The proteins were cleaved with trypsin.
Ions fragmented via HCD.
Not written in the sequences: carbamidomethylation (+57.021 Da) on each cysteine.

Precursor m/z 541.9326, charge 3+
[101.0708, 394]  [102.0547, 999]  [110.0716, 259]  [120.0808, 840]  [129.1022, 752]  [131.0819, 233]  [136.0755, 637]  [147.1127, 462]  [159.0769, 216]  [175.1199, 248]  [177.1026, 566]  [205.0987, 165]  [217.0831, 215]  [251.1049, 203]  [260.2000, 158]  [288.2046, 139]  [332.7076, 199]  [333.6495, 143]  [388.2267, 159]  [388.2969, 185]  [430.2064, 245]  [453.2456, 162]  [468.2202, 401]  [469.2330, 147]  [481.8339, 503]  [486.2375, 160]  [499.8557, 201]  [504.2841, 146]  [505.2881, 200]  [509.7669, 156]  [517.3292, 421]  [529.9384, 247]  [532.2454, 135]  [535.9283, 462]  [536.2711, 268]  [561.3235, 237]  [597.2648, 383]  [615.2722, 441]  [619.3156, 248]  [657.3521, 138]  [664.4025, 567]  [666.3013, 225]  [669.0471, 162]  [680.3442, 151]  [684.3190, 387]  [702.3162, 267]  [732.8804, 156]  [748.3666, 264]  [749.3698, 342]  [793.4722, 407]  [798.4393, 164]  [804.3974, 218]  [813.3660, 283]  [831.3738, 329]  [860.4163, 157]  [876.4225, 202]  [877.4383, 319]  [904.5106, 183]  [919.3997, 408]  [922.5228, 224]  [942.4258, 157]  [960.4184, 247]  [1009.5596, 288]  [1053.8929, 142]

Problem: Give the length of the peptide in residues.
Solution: Peptide length = 13 residues.

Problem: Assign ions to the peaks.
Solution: 147.1127 [y1]; 260.2000 [y2]; 388.2969 [y3]; 517.3292 [y4]; 664.4025 [y5]; 332.7076 [y5^2]; 486.2375 [b4]; 615.2722 [b5]; 702.3162 [b6]; 129.1022 [y1-H2O]; 388.2267 [y6-H2O^2]; 453.2456 [y7-NH3^2]; 468.2202 [b4-H2O]; 597.2648 [b5-H2O]; 535.9283 [p-H2O^3]; 536.2711 [p-NH3^3]; 102.0547 [imm. E]; 120.0808 [imm. F]

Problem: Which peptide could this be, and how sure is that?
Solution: (ac)-RGETESEEFEKLK - confident, 99%

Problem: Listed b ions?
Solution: b4, b5 and b6.

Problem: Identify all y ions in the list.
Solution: y1, y2, y3, y4 and y5.